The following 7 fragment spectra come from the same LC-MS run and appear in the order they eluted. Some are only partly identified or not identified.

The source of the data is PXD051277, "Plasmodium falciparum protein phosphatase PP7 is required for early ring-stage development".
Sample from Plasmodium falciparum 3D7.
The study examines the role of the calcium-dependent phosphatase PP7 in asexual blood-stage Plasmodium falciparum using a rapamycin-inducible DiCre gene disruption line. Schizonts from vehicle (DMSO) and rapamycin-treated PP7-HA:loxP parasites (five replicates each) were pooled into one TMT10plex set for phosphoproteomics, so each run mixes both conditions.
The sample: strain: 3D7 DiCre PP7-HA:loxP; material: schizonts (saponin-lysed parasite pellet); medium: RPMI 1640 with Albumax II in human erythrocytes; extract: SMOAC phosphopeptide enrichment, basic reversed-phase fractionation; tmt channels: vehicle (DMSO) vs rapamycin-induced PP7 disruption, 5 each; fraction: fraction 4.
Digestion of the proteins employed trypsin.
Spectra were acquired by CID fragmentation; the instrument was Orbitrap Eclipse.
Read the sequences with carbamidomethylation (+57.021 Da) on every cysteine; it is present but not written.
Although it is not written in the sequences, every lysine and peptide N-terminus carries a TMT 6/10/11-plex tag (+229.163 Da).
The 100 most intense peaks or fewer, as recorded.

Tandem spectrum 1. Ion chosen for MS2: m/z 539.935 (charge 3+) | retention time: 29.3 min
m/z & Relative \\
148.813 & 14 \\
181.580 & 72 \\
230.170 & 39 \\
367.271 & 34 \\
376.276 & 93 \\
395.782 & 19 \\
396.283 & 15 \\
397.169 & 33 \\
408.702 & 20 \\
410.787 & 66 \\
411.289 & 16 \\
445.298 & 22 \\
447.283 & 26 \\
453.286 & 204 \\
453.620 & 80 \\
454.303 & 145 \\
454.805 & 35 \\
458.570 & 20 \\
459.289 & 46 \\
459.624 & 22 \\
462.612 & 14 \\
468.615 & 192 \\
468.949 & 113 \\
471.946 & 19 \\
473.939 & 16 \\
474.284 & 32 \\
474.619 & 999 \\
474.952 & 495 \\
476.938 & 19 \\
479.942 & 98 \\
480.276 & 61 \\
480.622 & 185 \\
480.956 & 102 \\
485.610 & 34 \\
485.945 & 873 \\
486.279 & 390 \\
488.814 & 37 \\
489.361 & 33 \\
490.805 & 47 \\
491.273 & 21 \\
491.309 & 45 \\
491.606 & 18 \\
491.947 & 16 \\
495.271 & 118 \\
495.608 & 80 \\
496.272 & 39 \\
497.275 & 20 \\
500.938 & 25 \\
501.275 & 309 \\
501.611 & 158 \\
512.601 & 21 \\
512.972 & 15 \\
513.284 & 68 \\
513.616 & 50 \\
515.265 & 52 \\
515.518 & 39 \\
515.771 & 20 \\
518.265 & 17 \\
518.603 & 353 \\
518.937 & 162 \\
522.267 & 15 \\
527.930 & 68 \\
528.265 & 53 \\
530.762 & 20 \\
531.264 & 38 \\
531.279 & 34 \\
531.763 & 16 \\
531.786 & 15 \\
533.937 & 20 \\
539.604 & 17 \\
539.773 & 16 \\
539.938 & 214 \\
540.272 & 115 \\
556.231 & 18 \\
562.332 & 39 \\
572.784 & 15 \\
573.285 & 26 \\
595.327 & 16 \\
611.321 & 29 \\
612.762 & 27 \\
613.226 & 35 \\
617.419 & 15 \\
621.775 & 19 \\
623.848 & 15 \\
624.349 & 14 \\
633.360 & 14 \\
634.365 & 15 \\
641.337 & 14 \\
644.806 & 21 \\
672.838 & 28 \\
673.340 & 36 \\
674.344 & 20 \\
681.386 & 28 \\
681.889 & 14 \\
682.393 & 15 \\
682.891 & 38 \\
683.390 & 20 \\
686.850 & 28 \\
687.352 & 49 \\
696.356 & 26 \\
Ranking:
1. S(ph)M(ox)S(ph)SSKK (uncertain, 55%)
2. S(ph)M(ox)SS(ph)SKK (outside chance, 25%)
3. S(ph)M(ox)SSS(ph)KK (outside chance, 10%)
Peak identities (first sequence):
| m/z | ion |
|---|---|
| 230.170 | intact tag |
| 367.271 | y2²⁺ |
| 376.276 | y1 |
| 397.169 | b1 |
| 410.787 | y3²⁺ |
| 411.289 | y3²⁺ 13C |
| 445.298 | y4-H2O²⁺ |
| 454.303 | y4²⁺ |
| 454.805 | y4²⁺ 13C |
| 488.814 | y5-H3PO4²⁺ |
| 518.603 | parent-CH4SO³⁺ |
| 518.937 | parent-CH4SO³⁺ 13C |
| 533.937 | parent-H2O³⁺ |
| 539.938 | parent³⁺ |
| 540.272 | parent³⁺ 13C |
| 562.332 | y6-H3PO4²⁺ |
| 572.784 | b6-H3PO4²⁺ |
| 611.321 | y6²⁺ |
| 612.762 | b6-H2O²⁺ |
| 613.226 | b3-H3PO4 |

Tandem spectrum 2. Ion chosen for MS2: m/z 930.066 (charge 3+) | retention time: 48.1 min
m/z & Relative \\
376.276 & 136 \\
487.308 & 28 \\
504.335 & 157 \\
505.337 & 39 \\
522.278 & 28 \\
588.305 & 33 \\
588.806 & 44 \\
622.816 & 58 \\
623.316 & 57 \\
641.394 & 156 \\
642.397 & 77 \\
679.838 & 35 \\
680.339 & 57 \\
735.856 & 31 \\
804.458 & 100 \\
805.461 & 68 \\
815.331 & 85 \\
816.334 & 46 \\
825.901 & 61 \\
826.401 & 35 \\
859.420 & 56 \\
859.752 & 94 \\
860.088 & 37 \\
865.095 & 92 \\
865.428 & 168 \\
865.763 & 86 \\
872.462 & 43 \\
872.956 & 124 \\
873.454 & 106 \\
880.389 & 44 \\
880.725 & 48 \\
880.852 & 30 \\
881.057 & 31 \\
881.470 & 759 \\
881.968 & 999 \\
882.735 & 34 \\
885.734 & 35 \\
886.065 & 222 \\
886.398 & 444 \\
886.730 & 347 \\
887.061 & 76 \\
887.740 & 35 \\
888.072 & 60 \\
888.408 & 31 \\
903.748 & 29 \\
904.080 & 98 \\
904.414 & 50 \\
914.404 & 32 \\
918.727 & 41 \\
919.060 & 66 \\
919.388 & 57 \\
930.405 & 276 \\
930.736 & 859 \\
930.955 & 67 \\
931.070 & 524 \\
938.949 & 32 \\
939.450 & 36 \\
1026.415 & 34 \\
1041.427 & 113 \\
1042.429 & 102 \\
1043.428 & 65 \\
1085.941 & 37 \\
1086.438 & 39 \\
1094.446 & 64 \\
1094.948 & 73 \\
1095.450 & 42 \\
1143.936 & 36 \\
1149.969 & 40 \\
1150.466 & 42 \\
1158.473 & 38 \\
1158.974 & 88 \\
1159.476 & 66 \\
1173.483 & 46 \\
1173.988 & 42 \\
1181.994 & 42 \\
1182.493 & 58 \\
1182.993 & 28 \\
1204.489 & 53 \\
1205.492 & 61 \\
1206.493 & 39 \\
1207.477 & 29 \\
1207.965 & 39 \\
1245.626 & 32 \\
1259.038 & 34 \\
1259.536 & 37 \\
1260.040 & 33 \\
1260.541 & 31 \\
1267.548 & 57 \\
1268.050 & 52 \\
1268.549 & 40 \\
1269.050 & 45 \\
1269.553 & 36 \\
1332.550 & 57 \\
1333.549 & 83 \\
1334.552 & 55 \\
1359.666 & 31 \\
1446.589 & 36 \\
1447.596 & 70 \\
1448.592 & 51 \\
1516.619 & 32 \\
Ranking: no confident match

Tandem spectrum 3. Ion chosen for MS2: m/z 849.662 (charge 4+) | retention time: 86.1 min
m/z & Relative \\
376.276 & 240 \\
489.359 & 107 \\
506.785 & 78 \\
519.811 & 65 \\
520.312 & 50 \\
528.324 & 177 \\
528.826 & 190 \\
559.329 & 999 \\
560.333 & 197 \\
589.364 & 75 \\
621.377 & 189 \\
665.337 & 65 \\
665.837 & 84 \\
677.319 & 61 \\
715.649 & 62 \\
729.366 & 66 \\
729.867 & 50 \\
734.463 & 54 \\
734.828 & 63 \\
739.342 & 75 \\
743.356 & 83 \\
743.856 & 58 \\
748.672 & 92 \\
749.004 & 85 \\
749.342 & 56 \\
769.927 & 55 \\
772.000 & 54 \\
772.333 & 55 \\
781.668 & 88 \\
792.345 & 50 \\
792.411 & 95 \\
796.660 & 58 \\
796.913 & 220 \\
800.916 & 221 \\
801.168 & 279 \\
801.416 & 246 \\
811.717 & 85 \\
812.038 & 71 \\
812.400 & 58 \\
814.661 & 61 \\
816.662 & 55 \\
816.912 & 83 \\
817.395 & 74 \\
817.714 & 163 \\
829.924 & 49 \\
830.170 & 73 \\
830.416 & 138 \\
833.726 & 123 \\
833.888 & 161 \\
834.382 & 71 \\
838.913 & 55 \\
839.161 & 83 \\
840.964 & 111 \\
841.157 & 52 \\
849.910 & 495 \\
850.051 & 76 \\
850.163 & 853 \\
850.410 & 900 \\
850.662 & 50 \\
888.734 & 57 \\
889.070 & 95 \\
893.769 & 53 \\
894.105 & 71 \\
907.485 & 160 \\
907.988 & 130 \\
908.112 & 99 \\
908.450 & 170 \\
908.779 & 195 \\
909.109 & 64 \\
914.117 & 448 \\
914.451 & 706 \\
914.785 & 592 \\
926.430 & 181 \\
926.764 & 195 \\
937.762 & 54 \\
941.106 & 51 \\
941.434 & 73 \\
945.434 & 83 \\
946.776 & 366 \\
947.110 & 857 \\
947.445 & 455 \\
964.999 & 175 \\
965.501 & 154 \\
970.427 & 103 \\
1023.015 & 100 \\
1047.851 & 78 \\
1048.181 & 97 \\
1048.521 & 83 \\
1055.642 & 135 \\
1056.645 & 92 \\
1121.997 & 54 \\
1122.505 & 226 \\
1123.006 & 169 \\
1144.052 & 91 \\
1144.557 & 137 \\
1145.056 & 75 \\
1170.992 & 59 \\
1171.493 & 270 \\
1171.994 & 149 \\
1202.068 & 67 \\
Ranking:
1. INTNEHLYDQPS(ph)THS(ph)DVPLNNQLK (uncertain, 40%)
2. INTNEHLYDQPS(ph)T(ph)HSDVPLNNQLK (outside chance, 10%)
3. INTNEHLYDQPST(ph)HS(ph)DVPLNNQLK (outside chance, 5%)
Peak identities (first sequence):
| m/z | ion |
|---|---|
| 376.276 | y1 |
| 489.359 | y2 |
| 519.811 | y7-NH3²⁺ |
| 520.312 | y7-NH3²⁺ 13C |
| 528.324 | y7²⁺ |
| 528.826 | y7²⁺ 13C |
| 665.337 | b9²⁺ |
| 665.837 | b9²⁺ 13C |
| 729.366 | b10²⁺ |
| 729.867 | b10²⁺ 13C |
| 812.400 | b12-H3PO4²⁺ |
| 1055.642 | y7 |
| 1056.645 | y7 13C |
| 1121.997 | b17-H3PO4²⁺ |
| 1170.992 | b17²⁺ |

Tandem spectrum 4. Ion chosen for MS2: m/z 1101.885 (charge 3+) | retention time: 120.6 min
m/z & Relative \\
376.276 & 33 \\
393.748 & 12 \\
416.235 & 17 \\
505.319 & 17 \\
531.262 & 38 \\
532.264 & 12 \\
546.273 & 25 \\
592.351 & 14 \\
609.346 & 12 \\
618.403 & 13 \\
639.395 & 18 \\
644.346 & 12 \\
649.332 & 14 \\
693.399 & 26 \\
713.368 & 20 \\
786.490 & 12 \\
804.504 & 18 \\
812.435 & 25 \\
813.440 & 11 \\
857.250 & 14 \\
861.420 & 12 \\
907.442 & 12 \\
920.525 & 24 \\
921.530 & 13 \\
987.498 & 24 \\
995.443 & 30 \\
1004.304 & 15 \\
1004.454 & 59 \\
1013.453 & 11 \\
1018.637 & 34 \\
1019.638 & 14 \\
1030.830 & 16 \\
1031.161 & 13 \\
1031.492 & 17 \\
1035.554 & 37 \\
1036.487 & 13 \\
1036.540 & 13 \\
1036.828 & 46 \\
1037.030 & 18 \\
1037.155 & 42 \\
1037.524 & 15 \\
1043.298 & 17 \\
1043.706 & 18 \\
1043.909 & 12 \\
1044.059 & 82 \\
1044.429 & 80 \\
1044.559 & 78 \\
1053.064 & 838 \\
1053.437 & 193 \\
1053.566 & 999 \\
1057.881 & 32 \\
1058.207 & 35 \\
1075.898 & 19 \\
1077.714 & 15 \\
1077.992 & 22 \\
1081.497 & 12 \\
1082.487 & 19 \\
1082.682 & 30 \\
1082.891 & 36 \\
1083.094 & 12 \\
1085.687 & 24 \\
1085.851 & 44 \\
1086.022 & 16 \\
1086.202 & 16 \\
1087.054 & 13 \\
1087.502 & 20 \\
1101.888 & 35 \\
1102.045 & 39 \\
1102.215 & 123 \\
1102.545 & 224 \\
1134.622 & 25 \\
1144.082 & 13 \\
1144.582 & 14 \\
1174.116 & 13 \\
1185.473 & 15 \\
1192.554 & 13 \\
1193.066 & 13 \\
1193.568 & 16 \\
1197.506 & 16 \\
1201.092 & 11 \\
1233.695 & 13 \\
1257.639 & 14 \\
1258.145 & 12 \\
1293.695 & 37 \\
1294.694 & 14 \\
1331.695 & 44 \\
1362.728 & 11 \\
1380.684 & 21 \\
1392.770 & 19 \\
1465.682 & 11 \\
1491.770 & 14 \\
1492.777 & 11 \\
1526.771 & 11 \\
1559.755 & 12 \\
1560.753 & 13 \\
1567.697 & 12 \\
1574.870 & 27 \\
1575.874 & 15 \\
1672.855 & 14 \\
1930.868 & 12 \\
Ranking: no peptide assigned

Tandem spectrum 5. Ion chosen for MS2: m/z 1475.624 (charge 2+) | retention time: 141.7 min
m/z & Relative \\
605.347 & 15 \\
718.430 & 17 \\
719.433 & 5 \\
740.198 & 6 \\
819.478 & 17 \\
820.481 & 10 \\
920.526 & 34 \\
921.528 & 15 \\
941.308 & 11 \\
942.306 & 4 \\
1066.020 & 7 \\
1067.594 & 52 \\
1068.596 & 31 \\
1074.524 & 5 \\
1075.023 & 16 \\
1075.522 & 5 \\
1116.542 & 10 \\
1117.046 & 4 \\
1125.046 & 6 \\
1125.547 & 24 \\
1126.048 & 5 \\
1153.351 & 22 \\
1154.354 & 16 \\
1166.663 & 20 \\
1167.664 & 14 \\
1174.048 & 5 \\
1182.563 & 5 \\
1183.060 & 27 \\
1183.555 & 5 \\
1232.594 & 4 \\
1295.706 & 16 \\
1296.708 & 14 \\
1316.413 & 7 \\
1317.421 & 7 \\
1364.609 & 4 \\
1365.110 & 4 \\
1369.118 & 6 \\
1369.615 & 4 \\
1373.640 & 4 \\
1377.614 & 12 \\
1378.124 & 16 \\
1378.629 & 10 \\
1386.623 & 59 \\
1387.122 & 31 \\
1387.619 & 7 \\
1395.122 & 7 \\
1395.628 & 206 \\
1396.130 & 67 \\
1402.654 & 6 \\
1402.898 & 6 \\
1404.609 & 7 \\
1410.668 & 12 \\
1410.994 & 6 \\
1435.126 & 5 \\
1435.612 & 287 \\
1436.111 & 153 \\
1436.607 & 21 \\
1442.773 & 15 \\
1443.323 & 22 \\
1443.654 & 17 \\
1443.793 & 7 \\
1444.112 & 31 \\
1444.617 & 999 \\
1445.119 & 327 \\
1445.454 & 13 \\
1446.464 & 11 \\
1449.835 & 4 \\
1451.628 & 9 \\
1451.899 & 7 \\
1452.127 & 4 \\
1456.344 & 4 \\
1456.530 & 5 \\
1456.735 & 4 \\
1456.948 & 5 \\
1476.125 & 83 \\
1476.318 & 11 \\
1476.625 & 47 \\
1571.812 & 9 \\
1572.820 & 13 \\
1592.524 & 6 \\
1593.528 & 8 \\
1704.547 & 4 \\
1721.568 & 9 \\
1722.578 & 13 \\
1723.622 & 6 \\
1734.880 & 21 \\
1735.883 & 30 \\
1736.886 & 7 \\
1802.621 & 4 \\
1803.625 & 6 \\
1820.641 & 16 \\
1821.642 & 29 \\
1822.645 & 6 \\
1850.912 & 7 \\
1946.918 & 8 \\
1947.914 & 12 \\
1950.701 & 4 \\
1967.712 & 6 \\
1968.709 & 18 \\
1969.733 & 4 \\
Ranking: no reliable match

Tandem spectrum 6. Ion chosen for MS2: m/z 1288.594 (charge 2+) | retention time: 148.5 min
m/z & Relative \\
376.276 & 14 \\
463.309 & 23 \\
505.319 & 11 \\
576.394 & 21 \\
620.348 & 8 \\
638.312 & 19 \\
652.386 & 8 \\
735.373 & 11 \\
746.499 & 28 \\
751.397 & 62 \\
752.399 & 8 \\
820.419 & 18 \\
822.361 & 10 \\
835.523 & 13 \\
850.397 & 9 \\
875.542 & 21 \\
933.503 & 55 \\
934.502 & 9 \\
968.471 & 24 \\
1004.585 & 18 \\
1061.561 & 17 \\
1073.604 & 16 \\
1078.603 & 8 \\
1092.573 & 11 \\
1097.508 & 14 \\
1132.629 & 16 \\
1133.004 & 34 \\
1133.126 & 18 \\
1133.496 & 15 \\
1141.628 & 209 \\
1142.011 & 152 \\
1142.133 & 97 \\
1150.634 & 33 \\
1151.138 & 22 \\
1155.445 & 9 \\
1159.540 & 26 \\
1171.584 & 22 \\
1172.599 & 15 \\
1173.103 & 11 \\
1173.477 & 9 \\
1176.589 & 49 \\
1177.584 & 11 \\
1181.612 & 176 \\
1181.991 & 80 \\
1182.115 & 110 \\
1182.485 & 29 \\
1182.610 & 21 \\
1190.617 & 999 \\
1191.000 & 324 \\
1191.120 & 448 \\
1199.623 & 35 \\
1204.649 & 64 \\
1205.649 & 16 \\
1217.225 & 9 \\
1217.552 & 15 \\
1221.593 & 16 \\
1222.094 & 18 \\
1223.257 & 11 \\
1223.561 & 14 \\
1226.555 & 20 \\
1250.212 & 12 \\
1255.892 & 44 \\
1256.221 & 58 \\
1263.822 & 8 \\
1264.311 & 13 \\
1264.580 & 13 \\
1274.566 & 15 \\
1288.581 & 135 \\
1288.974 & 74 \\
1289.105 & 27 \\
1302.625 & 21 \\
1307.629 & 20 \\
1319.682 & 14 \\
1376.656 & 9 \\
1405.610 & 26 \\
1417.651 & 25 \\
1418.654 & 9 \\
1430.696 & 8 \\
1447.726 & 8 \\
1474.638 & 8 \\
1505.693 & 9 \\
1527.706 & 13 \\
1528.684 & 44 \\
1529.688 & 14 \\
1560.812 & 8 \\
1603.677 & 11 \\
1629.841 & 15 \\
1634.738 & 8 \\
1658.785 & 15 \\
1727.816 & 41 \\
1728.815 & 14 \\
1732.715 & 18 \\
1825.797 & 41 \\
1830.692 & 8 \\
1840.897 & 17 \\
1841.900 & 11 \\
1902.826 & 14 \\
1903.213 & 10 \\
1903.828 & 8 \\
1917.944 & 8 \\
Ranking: unidentified

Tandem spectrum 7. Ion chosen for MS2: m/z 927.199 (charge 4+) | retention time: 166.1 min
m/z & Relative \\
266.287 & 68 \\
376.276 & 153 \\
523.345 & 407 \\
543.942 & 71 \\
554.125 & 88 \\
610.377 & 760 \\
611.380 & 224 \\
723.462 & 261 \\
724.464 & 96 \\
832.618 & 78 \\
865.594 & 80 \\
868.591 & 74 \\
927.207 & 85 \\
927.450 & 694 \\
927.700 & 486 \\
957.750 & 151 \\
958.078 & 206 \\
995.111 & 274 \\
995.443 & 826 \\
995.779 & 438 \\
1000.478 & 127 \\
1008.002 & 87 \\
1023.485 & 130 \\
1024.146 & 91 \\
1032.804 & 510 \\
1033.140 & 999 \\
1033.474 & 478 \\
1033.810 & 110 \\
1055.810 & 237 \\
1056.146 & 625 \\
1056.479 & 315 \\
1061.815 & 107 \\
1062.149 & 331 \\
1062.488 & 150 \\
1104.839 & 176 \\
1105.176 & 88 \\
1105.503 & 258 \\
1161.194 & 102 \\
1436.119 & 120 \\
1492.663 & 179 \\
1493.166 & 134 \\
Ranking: unidentified